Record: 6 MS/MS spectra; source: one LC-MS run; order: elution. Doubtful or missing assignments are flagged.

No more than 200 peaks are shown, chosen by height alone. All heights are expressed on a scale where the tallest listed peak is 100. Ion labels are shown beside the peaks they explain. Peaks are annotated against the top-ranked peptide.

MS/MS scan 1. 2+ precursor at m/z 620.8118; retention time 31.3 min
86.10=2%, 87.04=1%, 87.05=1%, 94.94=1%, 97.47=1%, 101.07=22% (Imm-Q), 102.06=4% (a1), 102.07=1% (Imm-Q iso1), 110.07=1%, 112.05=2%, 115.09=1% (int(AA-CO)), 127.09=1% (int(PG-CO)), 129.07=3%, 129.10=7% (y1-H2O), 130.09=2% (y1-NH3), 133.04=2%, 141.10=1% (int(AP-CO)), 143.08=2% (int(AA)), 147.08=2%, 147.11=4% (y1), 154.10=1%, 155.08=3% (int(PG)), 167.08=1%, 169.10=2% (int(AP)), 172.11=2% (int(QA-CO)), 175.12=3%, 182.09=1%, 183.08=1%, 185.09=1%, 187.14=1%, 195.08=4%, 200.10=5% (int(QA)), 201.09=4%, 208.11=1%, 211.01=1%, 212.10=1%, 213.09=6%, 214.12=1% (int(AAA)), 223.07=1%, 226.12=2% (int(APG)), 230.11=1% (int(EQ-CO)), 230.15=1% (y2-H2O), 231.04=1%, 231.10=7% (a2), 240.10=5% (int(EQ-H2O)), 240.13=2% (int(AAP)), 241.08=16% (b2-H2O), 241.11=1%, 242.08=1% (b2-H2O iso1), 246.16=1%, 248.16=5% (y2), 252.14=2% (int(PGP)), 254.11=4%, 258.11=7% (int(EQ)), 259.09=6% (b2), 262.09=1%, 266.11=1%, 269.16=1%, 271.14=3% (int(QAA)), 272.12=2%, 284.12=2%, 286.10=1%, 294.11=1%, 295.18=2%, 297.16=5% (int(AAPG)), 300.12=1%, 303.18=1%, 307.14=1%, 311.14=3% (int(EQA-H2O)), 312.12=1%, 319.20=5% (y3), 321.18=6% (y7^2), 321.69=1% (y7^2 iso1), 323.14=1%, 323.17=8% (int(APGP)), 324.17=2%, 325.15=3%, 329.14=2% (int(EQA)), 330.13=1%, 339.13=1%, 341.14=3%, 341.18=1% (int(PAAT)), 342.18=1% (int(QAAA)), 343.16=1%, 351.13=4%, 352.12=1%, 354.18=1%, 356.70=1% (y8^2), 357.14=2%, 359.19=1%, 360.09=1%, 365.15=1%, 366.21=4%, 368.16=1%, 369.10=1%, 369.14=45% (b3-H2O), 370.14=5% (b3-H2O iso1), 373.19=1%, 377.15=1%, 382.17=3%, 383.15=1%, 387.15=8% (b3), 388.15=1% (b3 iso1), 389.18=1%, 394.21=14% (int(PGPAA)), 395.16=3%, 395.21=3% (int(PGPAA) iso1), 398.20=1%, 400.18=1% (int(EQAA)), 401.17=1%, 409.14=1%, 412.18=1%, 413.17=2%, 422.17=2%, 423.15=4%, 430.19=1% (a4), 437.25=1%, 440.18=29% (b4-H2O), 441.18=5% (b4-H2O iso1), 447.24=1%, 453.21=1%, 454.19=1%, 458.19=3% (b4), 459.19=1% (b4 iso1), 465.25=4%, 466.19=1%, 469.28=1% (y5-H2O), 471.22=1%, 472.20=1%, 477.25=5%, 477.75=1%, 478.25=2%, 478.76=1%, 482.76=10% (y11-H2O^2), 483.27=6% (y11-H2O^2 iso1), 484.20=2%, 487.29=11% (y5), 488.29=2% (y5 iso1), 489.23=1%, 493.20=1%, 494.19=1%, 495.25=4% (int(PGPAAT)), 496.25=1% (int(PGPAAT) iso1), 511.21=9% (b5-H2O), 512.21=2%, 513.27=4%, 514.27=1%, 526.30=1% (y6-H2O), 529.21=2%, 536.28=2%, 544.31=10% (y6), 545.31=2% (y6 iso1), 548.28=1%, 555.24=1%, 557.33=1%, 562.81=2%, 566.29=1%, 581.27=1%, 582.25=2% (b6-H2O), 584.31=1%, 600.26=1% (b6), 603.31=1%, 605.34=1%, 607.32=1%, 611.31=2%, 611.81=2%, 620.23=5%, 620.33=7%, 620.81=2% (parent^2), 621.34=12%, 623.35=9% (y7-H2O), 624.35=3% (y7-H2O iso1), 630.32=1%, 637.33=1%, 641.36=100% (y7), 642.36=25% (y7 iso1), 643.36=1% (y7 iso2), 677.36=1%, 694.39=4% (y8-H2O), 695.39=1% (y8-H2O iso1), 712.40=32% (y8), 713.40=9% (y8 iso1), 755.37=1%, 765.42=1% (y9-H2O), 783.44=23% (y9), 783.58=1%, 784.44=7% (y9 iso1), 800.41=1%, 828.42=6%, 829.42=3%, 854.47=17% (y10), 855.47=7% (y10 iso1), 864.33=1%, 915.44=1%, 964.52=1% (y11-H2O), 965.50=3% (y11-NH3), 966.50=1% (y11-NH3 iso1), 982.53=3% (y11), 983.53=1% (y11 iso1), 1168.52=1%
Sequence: Q(deam)EQAAAPGPAATK
Estimated confidence: firm

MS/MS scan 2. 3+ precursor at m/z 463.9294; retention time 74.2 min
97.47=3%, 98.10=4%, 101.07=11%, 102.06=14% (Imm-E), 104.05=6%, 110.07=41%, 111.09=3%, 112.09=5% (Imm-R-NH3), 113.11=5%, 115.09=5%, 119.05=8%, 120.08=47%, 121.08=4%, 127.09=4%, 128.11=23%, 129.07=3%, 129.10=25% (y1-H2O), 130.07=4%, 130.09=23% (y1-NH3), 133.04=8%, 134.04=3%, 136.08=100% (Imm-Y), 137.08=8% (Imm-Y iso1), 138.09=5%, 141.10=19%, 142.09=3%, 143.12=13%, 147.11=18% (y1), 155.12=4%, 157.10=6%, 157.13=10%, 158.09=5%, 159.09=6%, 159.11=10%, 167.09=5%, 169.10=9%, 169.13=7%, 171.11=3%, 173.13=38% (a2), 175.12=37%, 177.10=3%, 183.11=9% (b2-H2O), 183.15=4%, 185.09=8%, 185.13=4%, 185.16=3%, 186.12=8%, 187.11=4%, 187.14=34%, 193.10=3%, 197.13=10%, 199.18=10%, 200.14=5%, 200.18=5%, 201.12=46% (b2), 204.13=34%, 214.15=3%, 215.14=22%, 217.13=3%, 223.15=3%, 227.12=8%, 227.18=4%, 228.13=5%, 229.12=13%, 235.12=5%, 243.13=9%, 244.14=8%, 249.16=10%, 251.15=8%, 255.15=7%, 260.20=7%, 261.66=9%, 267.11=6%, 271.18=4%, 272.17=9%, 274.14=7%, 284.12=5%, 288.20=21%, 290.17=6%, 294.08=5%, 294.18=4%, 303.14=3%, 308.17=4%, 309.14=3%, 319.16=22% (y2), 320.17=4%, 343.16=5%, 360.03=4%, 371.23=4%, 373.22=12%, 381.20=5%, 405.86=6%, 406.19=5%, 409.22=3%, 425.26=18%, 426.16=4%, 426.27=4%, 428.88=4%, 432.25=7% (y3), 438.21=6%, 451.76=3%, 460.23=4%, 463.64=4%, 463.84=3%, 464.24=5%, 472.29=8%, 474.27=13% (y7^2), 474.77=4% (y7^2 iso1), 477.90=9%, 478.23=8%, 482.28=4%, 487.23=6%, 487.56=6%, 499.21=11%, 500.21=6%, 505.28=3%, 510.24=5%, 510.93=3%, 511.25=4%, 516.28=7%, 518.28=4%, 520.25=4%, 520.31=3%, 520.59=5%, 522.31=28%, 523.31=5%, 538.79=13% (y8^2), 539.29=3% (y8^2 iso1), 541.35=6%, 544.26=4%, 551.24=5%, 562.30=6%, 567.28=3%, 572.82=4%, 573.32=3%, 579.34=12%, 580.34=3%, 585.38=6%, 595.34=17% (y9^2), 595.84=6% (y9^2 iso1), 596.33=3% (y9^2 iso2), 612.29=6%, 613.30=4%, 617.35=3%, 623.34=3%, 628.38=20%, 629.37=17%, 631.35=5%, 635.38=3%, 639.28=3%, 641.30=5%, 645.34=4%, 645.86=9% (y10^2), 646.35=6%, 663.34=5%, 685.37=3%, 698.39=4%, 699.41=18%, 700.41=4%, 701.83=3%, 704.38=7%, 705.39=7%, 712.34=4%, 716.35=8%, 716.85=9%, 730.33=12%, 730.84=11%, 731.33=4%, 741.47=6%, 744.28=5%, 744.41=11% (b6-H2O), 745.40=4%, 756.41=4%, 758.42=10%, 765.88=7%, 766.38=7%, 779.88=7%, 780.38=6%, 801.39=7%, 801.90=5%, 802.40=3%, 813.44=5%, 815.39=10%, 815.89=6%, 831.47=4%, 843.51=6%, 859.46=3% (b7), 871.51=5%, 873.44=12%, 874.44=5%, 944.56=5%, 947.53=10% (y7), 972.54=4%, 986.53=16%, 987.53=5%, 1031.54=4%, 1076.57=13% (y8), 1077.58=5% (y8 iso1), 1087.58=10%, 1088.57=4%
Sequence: VTLEYRPVID(cam)K
Estimated confidence: fair

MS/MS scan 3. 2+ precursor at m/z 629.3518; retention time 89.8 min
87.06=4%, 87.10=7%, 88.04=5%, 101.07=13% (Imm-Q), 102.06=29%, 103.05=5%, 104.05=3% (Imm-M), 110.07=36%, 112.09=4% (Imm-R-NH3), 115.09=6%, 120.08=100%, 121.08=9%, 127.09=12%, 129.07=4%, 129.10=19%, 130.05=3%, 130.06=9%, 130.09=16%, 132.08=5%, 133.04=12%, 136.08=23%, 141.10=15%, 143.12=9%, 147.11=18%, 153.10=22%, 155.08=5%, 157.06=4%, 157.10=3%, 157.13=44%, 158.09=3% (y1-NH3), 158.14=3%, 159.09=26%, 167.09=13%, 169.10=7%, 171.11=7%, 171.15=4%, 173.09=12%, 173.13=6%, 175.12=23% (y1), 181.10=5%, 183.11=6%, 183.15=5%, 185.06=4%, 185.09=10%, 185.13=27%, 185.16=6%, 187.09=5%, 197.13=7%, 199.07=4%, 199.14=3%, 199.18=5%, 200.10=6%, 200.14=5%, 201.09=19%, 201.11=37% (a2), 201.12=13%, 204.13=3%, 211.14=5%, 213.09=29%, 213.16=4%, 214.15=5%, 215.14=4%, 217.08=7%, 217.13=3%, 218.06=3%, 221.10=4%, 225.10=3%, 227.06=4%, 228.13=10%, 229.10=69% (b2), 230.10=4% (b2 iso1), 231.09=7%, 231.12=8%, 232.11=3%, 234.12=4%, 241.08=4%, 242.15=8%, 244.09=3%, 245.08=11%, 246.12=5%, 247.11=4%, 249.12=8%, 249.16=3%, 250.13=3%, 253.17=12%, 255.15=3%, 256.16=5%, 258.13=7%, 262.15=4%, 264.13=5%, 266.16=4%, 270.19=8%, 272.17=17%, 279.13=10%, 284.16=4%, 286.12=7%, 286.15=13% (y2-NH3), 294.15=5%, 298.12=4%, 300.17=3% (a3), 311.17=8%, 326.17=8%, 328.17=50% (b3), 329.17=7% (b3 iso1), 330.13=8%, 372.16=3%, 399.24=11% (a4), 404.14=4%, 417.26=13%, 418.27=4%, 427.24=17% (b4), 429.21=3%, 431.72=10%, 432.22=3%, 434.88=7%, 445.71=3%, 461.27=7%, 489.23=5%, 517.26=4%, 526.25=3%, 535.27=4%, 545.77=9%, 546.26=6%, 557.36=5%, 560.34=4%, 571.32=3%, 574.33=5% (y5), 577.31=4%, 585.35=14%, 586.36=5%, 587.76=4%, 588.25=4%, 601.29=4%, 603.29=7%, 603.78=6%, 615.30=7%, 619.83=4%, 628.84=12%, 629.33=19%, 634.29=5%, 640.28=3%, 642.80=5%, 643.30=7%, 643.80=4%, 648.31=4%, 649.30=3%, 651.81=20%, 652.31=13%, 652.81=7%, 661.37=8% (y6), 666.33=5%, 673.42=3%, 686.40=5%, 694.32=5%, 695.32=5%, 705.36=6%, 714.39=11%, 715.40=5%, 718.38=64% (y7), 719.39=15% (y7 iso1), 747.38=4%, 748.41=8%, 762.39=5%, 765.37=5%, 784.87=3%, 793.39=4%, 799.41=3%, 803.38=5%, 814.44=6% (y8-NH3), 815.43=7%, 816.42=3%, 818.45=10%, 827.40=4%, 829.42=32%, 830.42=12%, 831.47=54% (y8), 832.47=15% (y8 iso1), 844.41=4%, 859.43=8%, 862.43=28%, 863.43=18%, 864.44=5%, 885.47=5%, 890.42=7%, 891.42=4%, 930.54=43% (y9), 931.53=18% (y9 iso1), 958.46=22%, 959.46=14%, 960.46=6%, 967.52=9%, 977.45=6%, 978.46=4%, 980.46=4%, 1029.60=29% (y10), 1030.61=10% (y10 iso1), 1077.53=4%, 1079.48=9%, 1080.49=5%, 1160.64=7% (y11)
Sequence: PMVVLGSSALQR
Estimated confidence: firm

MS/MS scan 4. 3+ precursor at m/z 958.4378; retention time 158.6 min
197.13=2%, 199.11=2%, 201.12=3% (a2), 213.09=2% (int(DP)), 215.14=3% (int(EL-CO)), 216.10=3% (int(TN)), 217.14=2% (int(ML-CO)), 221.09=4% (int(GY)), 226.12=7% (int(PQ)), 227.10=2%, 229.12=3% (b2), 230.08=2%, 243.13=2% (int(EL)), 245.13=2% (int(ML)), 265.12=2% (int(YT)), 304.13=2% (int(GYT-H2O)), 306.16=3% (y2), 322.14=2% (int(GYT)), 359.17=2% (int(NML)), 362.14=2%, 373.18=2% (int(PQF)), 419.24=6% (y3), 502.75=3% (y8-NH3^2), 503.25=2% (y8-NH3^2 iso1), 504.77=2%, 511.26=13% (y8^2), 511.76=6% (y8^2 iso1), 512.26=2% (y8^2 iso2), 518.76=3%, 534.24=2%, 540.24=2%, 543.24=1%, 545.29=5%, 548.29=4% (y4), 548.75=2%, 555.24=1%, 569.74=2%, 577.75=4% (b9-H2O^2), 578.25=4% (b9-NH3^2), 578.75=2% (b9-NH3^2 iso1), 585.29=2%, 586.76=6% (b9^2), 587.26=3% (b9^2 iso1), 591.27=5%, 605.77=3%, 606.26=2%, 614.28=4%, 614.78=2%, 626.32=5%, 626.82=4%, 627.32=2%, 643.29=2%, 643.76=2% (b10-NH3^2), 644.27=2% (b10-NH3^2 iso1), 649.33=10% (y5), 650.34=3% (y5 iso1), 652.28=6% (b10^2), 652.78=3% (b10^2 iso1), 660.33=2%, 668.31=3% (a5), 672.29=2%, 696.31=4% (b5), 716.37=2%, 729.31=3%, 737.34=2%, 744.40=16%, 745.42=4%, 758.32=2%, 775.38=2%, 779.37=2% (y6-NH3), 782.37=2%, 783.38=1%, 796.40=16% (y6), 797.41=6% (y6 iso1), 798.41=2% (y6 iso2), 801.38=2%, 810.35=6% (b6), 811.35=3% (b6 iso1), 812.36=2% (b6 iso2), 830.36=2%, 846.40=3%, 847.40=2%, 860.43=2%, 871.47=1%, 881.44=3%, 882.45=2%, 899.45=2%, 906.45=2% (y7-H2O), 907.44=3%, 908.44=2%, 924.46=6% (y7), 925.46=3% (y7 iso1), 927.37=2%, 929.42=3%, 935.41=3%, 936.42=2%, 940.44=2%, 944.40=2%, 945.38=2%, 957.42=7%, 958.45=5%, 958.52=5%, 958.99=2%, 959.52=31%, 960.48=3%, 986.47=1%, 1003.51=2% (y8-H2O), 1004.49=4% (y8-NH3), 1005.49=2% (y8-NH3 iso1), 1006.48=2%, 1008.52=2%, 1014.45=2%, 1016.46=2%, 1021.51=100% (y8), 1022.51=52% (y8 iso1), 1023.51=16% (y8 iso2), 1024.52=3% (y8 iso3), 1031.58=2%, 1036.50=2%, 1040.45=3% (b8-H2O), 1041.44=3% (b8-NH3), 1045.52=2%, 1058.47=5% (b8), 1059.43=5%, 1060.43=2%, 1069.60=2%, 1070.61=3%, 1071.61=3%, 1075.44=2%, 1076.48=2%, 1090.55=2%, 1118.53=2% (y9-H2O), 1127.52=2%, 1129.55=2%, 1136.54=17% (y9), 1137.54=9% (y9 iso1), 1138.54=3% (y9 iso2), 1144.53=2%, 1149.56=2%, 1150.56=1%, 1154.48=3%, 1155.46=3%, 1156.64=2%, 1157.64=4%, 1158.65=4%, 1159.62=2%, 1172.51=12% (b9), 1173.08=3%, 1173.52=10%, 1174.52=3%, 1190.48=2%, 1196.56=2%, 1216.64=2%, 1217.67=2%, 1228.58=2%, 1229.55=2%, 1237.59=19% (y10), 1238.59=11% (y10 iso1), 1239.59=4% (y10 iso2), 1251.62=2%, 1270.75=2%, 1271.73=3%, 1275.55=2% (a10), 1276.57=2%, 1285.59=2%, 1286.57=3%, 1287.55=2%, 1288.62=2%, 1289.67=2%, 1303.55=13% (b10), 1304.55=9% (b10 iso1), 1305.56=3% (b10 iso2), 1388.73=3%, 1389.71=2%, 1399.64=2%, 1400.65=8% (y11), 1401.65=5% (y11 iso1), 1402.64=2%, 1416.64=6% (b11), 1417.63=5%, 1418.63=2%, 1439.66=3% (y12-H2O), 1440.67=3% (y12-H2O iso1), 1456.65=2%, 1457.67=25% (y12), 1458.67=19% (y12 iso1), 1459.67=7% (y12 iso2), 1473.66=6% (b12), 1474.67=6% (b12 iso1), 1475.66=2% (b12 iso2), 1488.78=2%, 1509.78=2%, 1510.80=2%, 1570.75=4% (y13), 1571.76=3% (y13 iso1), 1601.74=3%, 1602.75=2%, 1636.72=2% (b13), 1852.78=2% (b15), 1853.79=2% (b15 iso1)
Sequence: LDWSH(cam)NFTNMLGYTDPQFTELMR
Estimated confidence: fair
Other possibilities: (cam)-LDWSHNFTNMLGYTDPQFTELMR - speculative

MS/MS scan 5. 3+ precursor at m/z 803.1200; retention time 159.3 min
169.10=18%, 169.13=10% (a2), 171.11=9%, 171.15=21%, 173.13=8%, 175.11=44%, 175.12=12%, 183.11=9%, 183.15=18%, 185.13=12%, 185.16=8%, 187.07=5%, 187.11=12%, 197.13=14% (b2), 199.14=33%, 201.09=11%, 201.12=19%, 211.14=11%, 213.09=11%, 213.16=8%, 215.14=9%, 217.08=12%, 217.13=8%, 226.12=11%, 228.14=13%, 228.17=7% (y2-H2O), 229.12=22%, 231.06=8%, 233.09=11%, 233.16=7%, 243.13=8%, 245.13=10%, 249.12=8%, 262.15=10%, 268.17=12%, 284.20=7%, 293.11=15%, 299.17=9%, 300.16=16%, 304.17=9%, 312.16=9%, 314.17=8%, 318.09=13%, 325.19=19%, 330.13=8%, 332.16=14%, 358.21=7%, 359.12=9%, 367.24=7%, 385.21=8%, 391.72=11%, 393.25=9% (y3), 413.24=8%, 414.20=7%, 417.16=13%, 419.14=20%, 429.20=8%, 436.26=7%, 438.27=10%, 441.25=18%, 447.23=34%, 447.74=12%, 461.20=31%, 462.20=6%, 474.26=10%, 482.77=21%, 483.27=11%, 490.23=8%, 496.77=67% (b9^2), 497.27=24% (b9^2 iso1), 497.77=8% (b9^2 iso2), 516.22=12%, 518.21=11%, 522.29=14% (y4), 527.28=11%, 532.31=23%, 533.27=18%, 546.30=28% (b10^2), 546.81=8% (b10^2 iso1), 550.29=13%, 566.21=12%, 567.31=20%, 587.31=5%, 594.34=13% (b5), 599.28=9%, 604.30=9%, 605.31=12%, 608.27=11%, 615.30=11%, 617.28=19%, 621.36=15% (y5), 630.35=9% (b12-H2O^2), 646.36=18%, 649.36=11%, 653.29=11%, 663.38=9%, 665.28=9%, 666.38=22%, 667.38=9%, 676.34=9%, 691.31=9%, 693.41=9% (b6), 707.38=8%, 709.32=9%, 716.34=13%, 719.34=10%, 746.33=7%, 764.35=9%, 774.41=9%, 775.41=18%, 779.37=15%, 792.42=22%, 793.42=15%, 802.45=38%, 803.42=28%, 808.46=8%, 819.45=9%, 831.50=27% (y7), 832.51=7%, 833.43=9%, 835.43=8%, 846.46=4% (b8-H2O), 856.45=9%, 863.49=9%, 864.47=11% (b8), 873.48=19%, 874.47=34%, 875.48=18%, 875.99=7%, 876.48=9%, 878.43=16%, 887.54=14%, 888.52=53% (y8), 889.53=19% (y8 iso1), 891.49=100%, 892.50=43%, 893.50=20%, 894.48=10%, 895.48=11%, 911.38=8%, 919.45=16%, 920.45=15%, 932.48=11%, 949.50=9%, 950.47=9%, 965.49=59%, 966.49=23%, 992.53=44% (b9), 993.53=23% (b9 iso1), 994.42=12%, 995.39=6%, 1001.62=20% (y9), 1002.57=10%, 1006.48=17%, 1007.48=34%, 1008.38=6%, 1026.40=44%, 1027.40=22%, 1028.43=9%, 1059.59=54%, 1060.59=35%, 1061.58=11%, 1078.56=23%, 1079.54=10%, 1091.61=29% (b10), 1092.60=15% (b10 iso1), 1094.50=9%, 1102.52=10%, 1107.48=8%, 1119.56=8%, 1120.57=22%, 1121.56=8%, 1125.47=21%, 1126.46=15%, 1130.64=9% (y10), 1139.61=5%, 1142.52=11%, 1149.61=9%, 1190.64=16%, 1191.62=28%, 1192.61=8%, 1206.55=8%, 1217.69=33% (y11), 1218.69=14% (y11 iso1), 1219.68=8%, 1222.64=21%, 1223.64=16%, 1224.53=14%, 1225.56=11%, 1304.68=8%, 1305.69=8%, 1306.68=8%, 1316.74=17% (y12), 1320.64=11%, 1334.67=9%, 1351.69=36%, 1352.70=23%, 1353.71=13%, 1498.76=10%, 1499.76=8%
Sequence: VPFIHVGNQVVSELGPIVQ(deam)FVK
Estimated confidence: good

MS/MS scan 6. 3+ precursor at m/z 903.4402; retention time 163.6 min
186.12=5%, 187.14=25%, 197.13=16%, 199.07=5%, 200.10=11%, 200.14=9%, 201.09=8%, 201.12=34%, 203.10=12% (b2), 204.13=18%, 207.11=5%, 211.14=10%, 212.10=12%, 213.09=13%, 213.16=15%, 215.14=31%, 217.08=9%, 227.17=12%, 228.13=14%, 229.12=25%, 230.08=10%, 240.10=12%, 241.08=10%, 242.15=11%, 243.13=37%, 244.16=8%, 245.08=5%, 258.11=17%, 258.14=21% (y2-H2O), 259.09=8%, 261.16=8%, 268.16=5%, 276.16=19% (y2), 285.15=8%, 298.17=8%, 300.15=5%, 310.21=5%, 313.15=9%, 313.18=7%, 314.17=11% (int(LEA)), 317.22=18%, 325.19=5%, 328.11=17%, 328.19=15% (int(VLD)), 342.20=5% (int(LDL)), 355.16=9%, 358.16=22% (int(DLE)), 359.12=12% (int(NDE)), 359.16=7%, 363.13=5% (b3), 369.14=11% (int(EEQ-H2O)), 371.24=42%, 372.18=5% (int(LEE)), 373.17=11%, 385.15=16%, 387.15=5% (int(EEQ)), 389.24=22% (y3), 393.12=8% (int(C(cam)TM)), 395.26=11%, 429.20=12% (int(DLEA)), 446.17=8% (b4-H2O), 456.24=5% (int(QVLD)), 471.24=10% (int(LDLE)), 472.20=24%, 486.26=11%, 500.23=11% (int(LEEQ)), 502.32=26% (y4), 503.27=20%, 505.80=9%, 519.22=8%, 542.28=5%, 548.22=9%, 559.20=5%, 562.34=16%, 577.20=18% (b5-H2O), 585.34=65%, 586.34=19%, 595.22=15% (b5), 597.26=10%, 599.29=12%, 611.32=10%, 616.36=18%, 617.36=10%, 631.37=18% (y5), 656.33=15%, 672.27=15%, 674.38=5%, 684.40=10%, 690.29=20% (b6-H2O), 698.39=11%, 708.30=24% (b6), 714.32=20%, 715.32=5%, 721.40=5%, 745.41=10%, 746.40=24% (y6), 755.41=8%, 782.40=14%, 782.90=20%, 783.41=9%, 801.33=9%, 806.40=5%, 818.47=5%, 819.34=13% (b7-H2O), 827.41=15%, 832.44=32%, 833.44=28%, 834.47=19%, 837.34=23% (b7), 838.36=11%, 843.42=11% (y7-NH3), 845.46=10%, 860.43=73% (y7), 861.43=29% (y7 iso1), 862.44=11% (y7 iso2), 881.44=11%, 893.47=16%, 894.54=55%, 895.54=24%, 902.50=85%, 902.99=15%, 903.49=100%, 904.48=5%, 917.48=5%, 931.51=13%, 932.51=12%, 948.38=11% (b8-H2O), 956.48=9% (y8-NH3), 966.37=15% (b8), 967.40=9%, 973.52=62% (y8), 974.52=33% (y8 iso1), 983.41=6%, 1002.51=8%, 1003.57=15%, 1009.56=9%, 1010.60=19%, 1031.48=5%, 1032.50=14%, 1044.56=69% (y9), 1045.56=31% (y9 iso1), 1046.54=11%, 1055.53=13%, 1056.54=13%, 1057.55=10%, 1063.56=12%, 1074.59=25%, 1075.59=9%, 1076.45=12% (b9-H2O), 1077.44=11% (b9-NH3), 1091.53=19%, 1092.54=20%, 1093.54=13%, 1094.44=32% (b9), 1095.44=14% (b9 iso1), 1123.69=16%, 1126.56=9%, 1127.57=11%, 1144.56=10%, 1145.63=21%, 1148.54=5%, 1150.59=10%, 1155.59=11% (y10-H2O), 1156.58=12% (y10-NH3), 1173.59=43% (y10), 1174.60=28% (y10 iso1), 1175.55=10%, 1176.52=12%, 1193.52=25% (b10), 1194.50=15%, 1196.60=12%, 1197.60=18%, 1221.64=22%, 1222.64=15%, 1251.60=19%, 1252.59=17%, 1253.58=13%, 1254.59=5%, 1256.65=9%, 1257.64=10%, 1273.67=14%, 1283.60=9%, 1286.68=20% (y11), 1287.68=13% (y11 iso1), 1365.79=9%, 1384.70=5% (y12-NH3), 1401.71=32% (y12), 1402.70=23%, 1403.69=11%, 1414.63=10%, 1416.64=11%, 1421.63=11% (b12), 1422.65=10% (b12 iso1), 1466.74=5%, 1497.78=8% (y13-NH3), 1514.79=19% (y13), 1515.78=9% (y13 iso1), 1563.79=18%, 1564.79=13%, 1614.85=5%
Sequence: TTC(cam)TMLEEQVLDLEALNDELLEK at M+1
Estimated confidence: firm

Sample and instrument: Taxon: Mus musculus. Sample details: genotype: wild type. Protease for the digest: trypsin. These are HCD spectra acquired on Q Exactive Plus.